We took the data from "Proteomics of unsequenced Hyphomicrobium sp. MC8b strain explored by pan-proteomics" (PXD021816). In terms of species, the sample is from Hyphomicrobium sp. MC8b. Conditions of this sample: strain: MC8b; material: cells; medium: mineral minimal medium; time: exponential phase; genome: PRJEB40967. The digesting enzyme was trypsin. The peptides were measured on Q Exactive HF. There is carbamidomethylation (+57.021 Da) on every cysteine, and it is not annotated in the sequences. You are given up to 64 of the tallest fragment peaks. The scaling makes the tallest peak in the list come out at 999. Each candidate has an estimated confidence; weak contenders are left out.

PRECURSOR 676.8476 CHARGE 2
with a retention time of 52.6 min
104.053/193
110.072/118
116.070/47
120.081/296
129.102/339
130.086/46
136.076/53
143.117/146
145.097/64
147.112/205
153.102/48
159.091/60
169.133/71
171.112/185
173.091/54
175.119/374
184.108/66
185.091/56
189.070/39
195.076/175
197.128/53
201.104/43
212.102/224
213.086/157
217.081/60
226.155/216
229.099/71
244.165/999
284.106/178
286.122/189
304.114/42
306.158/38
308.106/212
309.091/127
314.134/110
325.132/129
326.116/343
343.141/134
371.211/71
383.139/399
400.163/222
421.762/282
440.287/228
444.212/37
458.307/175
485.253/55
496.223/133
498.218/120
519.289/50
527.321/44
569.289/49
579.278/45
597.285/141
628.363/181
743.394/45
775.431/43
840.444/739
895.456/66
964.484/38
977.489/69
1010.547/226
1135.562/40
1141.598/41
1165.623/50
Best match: NPMGLPDTSPVPK
Certainty: confident, 99%
Calculated mass: 1351.6806 Da | Precursor error: +0.0 ppm | Matched intensity: 71% | Backbone bonds with an ion: 10 of 12 | Residues whose order the peaks leave open: N1-P2, P10-V11
Fragment ions:
104.053/193 [Imm-M]
110.072/118 [unknown]
116.070/47 [unknown]
120.081/296 [unknown]
129.102/339 [y(1)-H2O]
130.086/46 [y(1)-NH3]
136.076/53 [unknown]
143.117/146 [internal GL-CO]
145.097/64 [unknown]
147.112/205 [y(1)]
153.102/48 [unknown]
159.091/60 [unknown]
169.133/71 [internal PV-CO]
171.112/185 [internal GL]
173.091/54 [unknown]
175.119/374 [unknown]
184.108/66 [a(2)]
185.091/56 [internal SP]
189.070/39 [internal MG]
195.076/175 [b(2)-NH3]
197.128/53 [internal PV]
201.104/43 [internal PM-CO]
212.102/224 [b(2)]
213.086/157 [internal PD]
217.081/60 [internal DT]
226.155/216 [y(2)-H2O]
229.099/71 [internal PM]
244.165/999 [y(2)]
284.106/178 [unknown]
286.122/189 [internal PMG]
304.114/42 [internal DTS]
306.158/38 [unknown]
308.106/212 [unknown]
309.091/127 [unknown]
314.134/110 [internal PDT]
325.132/129 [b(3)-H2O]
326.116/343 [b(3)-NH3]
343.141/134 [b(3)]
371.211/71 [unknown]
383.139/399 [b(4)-NH3]
400.163/222 [b(4)]
421.762/282 [unknown]
440.287/228 [y(4)]
444.212/37 [unknown]
458.307/175 [unknown]
485.253/55 [unknown]
496.223/133 [b(5)-NH3]
498.218/120 [internal PDTSP]
519.289/50 [unknown]
527.321/44 [y(5)]
569.289/49 [unknown]
579.278/45 [unknown]
597.285/141 [internal PDTSPV]
628.363/181 [y(6)]
743.394/45 [y(7)]
775.431/43 [unknown]
840.444/739 [y(8)]
895.456/66 [unknown]
964.484/38 [unknown]
977.489/69 [unknown]
1010.547/226 [y(10)]
1135.562/40 [unknown]
1141.598/41 [y(11)]
1165.623/50 [unknown]